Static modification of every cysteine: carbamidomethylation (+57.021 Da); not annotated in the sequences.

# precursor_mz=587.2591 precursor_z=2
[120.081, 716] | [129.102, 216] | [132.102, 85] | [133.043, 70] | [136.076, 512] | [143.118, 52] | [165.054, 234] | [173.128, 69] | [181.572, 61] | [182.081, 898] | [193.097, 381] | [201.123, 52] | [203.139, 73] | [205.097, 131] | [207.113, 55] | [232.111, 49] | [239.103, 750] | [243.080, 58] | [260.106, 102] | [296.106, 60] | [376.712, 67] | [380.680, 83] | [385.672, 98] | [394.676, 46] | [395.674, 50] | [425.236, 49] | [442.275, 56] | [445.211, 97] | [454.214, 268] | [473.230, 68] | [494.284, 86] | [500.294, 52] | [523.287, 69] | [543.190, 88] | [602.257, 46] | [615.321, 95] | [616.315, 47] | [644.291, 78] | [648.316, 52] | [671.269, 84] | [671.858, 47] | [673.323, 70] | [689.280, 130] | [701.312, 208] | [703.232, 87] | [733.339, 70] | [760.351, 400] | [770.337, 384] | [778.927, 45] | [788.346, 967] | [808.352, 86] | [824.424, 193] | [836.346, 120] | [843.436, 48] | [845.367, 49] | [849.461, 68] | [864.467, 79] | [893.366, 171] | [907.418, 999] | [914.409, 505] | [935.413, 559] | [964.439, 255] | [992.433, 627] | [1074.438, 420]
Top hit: VCGRGGGGSFGY
Est. probability: 99%
Modified residues: only the fixed ones
Chemical formula: C49H72N16O16S
Calculated monoisotopic mass: 1172.5033 Da
Precursor mass error: +0.3 ppm
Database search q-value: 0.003
Species: Homo sapiens
Observed mass: 1172.504 Da
Peptide ends: one end was not made by the enzyme
Order not shown by the fragments: G3-R4
Ions assigned:
[120.081, 716] = imm(F) | [129.102, 216] = ? | [132.102, 85] = ? | [133.043, 70] = imm(C(cam)) | [136.076, 512] = imm(Y) | [143.118, 52] = ? | [165.054, 234] = ? | [173.128, 69] = ? | [181.572, 61] = ? | [182.081, 898] = y1 | [193.097, 381] = ? | [201.123, 52] = ? | [203.139, 73] = ? | [205.097, 131] = FG internal | [207.113, 55] = ? | [232.111, 49] = a2 | [239.103, 750] = y2 | [243.080, 58] = ? | [260.106, 102] = b2 | [296.106, 60] = ? | [376.712, 67] = ? | [380.680, 83] = ? | [385.672, 98] = b9-H2O²⁺ | [394.676, 46] = b9²⁺ | [395.674, 50] = ? | [425.236, 49] = ? | [442.275, 56] = ? | [445.211, 97] = ? | [454.214, 268] = ? | [473.230, 68] = b4 | [494.284, 86] = ? | [500.294, 52] = ? | [523.287, 69] = ? | [543.190, 88] = ? | [602.257, 46] = ? | [615.321, 95] = ? | [616.315, 47] = ? | [644.291, 78] = b7 | [648.316, 52] = ? | [671.269, 84] = ? | [671.858, 47] = ? | [673.323, 70] = a8 | [689.280, 130] = ? | [701.312, 208] = b8 | [703.232, 87] = ? | [733.339, 70] = ? | [760.351, 400] = a9 | [770.337, 384] = b9-H2O | [778.927, 45] = ? | [788.346, 967] = b9 | [808.352, 86] = ? | [824.424, 193] = ? | [836.346, 120] = ? | [843.436, 48] = ? | [845.367, 49] = ? | [849.461, 68] = ? | [864.467, 79] = ? | [893.366, 171] = ? | [907.418, 999] = a10 | [914.409, 505] = y10 | [935.413, 559] = b10 | [964.439, 255] = a11 | [992.433, 627] = b11 | [1074.438, 420] = y11

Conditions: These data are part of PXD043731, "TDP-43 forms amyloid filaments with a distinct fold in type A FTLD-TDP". The origin of the sample is Homo sapiens. The study determines cryo-EM structures of assembled TDP-43 filaments from prefrontal cortex of individuals with type A FTLD-TDP. Mass spectrometry of the sarkosyl-insoluble, pronase-treated filament fraction was used to identify post-translational modifications of assembled TDP-43. The two runs are STAGE-tip fractions of chymotryptic digests; there is no control group. Protease for the digest: chymotrypsin. The peptide ions were fragmented by HCD; the mass spectrometer was Orbitrap Eclipse.